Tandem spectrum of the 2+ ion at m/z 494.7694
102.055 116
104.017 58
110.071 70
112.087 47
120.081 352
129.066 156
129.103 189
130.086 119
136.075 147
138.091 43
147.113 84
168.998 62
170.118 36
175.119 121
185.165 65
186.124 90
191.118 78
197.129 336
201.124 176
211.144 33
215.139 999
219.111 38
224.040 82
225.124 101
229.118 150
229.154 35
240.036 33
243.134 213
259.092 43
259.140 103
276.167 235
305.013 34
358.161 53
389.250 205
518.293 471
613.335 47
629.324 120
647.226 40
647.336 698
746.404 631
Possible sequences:
  EIVEEISR(me) (0.40)
  none of these (0.60)
Observed mass: 987.524 Da
Identified fragments: 215.14: a2, 647.34: y5, 746.40: y6, 518.29: y4, 276.17: y2, 243.13: b2, 389.25: y3, 201.12: int IS, 229.12: int VE, 629.32: y5-H2O, 102.06: a1, 259.14: y2-NH3, 225.12: b2-H2O, 358.16: int VEE, 259.09: int EE

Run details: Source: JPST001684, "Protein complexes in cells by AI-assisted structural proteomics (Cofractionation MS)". The sample under study is from Bacillus subtilis subsp. subtilis str. 168. Digestion enzyme: trypsin. The instrument used was Q Exactive.